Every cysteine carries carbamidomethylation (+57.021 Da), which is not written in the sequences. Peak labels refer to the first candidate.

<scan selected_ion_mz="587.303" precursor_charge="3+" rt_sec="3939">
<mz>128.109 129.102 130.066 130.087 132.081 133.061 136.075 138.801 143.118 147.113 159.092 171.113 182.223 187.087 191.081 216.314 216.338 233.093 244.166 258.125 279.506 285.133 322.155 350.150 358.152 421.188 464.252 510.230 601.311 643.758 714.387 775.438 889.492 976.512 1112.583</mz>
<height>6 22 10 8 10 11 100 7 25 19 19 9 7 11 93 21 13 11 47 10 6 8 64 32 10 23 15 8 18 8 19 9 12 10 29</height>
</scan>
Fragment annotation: y1-H2O+ = 129.10, y1-NH3+ = 130.09, imm Y = 136.08, int. AV-CO = 143.12, y1+ = 147.11, imm W = 159.09, int. AV = 171.11, y2+ = 244.17, int. WA = 258.13, a2+ = 322.16, b2+ = 350.15, int. HGY = 358.15, b3+ = 421.19, y4+ = 464.25, y5+ = 601.31, y10+ = 1112.58
Assignment: YWAVQGQNVLHGYPK (very high)
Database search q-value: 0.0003
Protein match: Interstitial collagenase (MMP1, P03956)
Location: 348-362
Precursor neutral mass: 1758.887 Da
Residues whose order the peaks leave open: Y1-W2, V4-Q5, G6-L10, G12-Y13

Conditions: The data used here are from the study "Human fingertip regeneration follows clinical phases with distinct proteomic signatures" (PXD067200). In terms of species, the sample is from Homo sapiens. Human fingertip amputations were treated with a silicone finger cap with a reservoir from which wound fluid was collected at regular intervals during regeneration. Wound fluid proteomes were profiled by gel-based LC-MS/MS to characterize four clinically defined regeneration phases (coagulation, hypergranulation, proliferation, epithelialization). Each wound fluid sample was separated on a gel and cut into several regions that were measured separately. Experimental condition: material: wound fluid; clinical group: fingertip amputation wound; treatment: silicone finger cap. Digestion of the proteins employed trypsin. Data acquired on Q Exactive HF.